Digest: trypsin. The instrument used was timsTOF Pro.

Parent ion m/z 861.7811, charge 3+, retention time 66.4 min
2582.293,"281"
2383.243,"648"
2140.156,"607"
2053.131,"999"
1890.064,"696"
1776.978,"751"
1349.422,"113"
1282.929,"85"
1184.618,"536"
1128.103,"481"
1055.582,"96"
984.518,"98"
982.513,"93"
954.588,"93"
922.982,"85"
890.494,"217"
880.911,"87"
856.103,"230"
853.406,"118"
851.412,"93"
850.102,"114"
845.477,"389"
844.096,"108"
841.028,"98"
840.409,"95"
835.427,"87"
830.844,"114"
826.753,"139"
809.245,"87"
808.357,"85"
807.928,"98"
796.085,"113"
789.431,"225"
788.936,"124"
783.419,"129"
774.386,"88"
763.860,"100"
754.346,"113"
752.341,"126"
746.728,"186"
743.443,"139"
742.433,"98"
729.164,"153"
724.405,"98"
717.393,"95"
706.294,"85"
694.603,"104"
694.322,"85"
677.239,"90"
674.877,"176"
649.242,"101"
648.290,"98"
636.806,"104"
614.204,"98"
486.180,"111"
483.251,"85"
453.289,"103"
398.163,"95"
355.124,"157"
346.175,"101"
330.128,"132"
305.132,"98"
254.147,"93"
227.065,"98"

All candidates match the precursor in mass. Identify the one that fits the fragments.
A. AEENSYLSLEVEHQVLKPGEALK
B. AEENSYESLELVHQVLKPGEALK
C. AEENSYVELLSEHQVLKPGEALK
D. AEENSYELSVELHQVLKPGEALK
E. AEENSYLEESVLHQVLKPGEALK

A: AEENSYLSLEVEHQVLKPGEALK. b and y ions that find a matching peak: 10 for A, 7 for B, 8 for C, 7 for D and 8 for E.

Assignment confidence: high
Explained peaks:
ion	m/z
b3	330.128
y12 2+	674.877
b6-NH3	677.239
y14 2+	788.936
y14 2+ isotope	789.431
y15 2+	845.477
precursor-NH3 3+	856.103
y9	954.588
y16	1776.978
y17	1890.064
y18	2053.131
y19	2140.156
y21	2383.243